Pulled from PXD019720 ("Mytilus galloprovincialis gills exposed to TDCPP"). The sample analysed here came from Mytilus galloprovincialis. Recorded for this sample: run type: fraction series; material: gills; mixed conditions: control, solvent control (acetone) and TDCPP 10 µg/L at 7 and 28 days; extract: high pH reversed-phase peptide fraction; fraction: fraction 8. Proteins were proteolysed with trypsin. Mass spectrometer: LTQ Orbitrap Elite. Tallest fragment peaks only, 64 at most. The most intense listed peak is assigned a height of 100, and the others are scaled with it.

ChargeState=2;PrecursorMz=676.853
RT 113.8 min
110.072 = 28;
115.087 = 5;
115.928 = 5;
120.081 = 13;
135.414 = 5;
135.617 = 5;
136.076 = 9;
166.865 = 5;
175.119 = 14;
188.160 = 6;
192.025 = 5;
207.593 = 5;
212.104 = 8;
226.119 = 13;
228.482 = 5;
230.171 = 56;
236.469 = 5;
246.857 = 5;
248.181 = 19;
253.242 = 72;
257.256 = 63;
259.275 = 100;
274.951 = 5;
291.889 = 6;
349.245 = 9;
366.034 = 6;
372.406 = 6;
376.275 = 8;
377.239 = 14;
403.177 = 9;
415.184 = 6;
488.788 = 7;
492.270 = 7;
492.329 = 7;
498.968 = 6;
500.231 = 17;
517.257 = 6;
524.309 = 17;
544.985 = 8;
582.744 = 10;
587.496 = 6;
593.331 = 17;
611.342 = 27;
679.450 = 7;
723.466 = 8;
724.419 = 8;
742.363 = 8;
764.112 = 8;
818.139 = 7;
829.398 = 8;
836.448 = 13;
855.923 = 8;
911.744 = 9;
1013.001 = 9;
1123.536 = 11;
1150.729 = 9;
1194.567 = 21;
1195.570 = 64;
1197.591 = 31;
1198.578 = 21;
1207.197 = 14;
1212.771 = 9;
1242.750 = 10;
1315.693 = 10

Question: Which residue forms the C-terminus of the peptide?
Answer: Arginine (R)

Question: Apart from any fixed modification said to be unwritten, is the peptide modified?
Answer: Yes. To be listed: a TMT 6/10/11-plex tag on the N-terminus.

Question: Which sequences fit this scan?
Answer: [+229.1629]-FFSPQPNMR
Certainty: 98%

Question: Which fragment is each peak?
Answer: Imm-F 120.081; y1 175.119; intact tag 230.171; a1 349.245; b1 377.239; y3-NH3 403.177; y4-NH3 500.231; y4 517.257; b2 524.309; b3-H2O 593.331; b3 611.342; y6 742.363; y7 829.398; b5 836.448